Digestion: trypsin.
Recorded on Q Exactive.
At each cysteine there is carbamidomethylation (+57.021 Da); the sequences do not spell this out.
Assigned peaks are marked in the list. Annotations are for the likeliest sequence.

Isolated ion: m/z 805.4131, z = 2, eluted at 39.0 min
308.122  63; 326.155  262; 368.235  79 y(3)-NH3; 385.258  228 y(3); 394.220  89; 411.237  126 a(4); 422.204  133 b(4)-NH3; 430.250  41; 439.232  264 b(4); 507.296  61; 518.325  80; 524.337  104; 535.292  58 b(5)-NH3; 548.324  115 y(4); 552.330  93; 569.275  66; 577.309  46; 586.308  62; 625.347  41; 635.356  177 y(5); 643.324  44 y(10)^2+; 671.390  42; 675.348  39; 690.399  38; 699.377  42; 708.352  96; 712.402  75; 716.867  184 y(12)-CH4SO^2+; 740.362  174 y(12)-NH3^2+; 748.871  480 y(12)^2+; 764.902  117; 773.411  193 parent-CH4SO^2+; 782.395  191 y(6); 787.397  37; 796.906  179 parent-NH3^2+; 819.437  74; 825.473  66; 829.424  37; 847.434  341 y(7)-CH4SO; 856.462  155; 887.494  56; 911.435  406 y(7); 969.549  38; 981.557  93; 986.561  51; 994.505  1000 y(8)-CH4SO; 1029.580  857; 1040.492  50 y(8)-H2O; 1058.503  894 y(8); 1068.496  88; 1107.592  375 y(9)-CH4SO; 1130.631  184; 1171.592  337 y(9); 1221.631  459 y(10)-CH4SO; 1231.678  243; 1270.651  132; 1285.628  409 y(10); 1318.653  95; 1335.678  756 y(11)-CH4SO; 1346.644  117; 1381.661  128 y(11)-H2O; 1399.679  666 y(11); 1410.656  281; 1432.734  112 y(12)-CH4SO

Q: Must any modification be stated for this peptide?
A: Yes. To report: oxidation on M8.

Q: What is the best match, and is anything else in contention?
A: LPNNLFEM(+15.99)SYPLR, probability 99%

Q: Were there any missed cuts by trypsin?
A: Missed sites: 0.

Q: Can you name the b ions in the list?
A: b4.

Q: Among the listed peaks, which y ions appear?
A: y3, y4, y5, y6, y7, y8, y9, y10, y11 and y12.